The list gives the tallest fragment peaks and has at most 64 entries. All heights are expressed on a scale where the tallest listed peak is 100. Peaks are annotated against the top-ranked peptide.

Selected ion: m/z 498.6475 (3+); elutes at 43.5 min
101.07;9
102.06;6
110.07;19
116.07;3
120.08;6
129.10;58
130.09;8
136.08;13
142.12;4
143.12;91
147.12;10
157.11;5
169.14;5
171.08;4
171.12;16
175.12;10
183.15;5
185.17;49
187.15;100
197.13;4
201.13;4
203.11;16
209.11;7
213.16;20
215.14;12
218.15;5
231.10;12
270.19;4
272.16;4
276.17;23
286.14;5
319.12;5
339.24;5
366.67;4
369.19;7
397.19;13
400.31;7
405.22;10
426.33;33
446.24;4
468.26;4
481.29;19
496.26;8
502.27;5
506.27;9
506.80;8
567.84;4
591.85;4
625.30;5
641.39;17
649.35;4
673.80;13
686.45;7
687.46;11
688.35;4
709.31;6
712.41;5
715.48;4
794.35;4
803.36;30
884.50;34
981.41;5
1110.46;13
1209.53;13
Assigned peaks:
147.12  y1
218.15  y2
446.24  y4
884.50  y8
506.80  y9^2+
591.85  y11^2+
641.39  y12^2+
213.16  b2
129.10  y1-18
130.09  y1-17
201.13  y2-17
185.17  a2
102.06  E immonium
Best candidate: VIVGIKPVLENNAK (99%)
Modifications: none | Protein: Signal transduction histidine-protein kinase ArlS (BTBSAS_20221, A0A1D2KQU3) | Protein positions: 138-151 | Species: Brochothrix thermosphacta | Observed mass: 1492.921 Da

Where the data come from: Sample conditions: material: bacterial cells; medium: meat simulation medium; time: exponential growth phase. The digestion used trypsin. The instrument was Q Exactive HF-X, and the fragmentation method was HCD.